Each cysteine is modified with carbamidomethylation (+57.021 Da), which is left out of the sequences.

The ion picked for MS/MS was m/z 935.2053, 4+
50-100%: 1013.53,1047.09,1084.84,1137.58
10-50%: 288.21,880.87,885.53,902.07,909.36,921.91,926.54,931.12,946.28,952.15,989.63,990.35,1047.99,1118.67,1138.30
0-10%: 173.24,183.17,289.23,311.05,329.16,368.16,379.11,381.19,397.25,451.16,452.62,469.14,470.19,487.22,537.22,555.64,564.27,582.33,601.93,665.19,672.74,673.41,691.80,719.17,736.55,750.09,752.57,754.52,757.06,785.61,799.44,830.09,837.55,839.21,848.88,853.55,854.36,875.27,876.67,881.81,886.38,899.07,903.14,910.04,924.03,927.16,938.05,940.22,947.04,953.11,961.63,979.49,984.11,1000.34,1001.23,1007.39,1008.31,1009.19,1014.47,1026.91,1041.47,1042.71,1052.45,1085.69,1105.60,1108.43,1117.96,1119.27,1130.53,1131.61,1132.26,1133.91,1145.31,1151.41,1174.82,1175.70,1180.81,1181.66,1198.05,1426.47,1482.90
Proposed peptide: EAQGTLTALQSENENHPDIADRASSETDRAIELR (prob. 99%)
Error: +0.9 ppm
Cleavages seen: 9 of 33
From protein: RNA polymerase-binding transcription factor DksA (dksA, A0A1S1P8R3)
Location: 41-74
Taxon: Methylorubrum extorquens
Ions assigned: 183.17 [b2-H2O], 288.21 [y2], 329.16 [b3], 368.16 [b4-H2O], 487.22 [b5], 582.33 [b6-H2O], 672.74 [y18(3+) or b13(2+)], 752.57 [y13(2+)], 837.55 [y22(3+)], 885.53 [b9], 886.38 [b9 isotope], 902.07 [b17-H2O(2+) or y16(2+)], 909.36 [y24(3+)], 931.12 [p-H2O(4+)], 952.15 [y25(3+)], 989.63 [y26(3+)], 1013.53 [b10], 1014.47 [b10 isotope], 1047.09 [y28(3+)], 1084.84 [y29(3+)], 1137.58 [y31(3+)]

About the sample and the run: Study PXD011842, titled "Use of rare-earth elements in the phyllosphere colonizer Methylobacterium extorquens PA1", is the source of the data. The biological material was derived from Methylorubrum extorquens PA1. Sample details: strain: PA1; material: bacterial cells. Protein cleavage by trypsin. The measurements used Orbitrap Fusion as the mass spectrometer and HCD for fragmentation. The fragment scans are low resolution (about ±0.5 m/z).